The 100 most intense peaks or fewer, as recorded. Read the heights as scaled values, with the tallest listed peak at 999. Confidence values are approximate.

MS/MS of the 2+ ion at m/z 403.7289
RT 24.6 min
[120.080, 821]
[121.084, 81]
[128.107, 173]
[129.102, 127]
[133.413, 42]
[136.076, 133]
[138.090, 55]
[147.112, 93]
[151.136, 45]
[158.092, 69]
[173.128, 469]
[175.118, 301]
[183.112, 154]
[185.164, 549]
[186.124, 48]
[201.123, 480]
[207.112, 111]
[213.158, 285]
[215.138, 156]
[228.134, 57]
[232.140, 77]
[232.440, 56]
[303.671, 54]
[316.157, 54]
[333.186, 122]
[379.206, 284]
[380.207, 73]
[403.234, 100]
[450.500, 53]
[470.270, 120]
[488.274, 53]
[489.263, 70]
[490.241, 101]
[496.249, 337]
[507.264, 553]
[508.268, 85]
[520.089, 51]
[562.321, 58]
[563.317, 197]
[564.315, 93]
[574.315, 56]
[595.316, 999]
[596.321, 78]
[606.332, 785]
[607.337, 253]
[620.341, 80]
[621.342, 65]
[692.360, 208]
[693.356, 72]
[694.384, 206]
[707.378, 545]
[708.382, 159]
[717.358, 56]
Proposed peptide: VTVQFGR
Match confidence: 0.99
From protein: Partitioning defective protein 3 (par-3, Q17353)
Location: 70-76
Measured neutral mass: 805.443 Da
Stretches of unproven order: none
Peak labels: 175.118 y1; 232.140 y2; 379.206 y3; 507.264 y4; 606.332 y5; 303.671 y5^2; 707.378 y6; 201.123 b2; 158.092 y1-NH3; 490.241 y4-NH3; 183.112 b2-H2O; 173.128 a2; 228.134 internal-VQ; 120.080 imm F; 121.084 imm F M+1; 380.207 y3 M+1; 508.268 y4 M+1; 607.337 y5 M+1; 708.382 y6 M+1

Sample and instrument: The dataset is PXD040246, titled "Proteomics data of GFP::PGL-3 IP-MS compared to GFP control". The sample material stems from Caenorhabditis elegans. The sample: material: embryos; treatment: heat stress (26 °C); extract: GFP-Trap immunoprecipitation. The digesting enzyme was trypsin. Instrument: Orbitrap Exploris 480 (fragmentation by HCD).